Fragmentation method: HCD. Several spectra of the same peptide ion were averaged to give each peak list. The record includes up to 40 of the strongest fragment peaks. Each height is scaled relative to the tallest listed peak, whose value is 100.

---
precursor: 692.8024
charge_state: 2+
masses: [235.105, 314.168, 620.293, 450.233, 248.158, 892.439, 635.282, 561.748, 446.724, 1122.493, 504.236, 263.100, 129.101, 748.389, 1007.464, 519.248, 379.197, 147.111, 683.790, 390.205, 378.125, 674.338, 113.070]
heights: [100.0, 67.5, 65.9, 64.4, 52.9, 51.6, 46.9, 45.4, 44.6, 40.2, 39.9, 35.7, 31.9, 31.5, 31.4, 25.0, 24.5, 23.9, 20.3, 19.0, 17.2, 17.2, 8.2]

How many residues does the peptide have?
It contains 12 residues.

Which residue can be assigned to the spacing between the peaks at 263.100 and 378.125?
A gap of 115.025 fits aspartate (D), residue mass 115.027.

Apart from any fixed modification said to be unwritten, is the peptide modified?
None to report.

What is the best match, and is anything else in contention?
DFDDGSKTENTR
Match confidence: 0.99
Not ruled out: -

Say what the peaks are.
235.105 a2
620.293 y5
892.439 y8
635.282 y11++
561.748 y10++
446.724 y8++
1122.493 y10
504.236 y9++
263.100 b2
748.389 y6
1007.464 y9
519.248 y4
683.790 parent-H2O++
390.205 y3
378.125 b3

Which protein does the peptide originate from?
Phosphoenolpyruvate carboxykinase (ATP) (pckA, P22259), residues 322 to 333.